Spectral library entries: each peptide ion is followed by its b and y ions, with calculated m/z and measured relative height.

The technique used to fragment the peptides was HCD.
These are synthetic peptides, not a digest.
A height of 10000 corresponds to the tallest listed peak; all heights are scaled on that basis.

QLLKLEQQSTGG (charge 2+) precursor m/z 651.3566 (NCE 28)
Peak: 133.061 / 3828 <y2>
Peak: 234.108 / 10000 <y3>
Peak: 242.150 / 5649 <b2>
Peak: 321.140 / 3359 <y4>
Peak: 355.234 / 3865 <b3>
Peak: 427.261 / 1636 <b7++>
Peak: 449.199 / 1656 <y5>
Peak: 483.329 / 526 <b4>
Peak: 491.290 / 1464 <b8++>
Peak: 530.785 / 165 <y10++>
Peak: 534.806 / 758 <b9++>
Peak: 585.330 / 218 <b10++>
Peak: 587.327 / 905 <y11++>
Peak: 596.413 / 1114 <b5>
Peak: 706.300 / 250 <y7>
Peak: 725.456 / 2783 <b6>
Peak: 853.514 / 3333 <b7>
Peak: 947.479 / 3816 <y9>
Peak: 981.573 / 2566 <b8>
Peak: 1060.563 / 4756 <y10>
Peak: 1068.605 / 1460 <b9>
Peak: 1173.647 / 486 <y11>

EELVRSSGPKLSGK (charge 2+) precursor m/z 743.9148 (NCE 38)
Peak: 147.113 / 2773 <y1>
Peak: 204.134 / 5107 <y2>
Peak: 259.092 / 4272 <b2>
Peak: 291.166 / 10000 <y3>
Peak: 372.177 / 1697 <b3>
Peak: 404.250 / 3865 <y4>
Peak: 542.293 / 464 <b10++>
Peak: 598.835 / 4053 <b11++>
Peak: 614.872 / 1125 <y12++>
Peak: 627.346 / 1137 <b5>
Peak: 629.398 / 701 <y6>
Peak: 642.351 / 1509 <b12++>
Peak: 670.862 / 632 <b13++>
Peak: 679.394 / 600 <y13++>
Peak: 801.410 / 1252 <b7>
Peak: 858.432 / 6494 <b8>
Peak: 860.484 / 737 <y9>
Peak: 955.484 / 804 <b9>
Peak: 1016.585 / 692 <y10>
Peak: 1083.579 / 6104 <b10>
Peak: 1115.653 / 459 <y11>
Peak: 1196.663 / 1987 <b11>
Peak: 1283.695 / 625 <b12>
Peak: 1340.717 / 338 <b13>

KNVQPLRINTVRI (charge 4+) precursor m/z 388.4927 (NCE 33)
Peak: 132.102 / 260 <y1>
Peak: 243.145 / 969 <b2>
Peak: 288.203 / 1033 <y2>
Peak: 342.214 / 2581 <b3>
Peak: 361.233 / 365 <y9+++>
Peak: 387.271 / 841 <y3>
Peak: 418.759 / 114 <b7++>
Peak: 436.277 / 2178 <y7++>
Peak: 470.272 / 185 <b4>
Peak: 475.301 / 121 <b8++>
Peak: 488.319 / 417 <y4>
Peak: 492.819 / 2045 <y8++>
Peak: 541.346 / 10000 <y9++>
Peak: 567.325 / 63 <b5>
Peak: 602.362 / 616 <y5>
Peak: 715.446 / 495 <y6>
Peak: 836.510 / 61 <b7>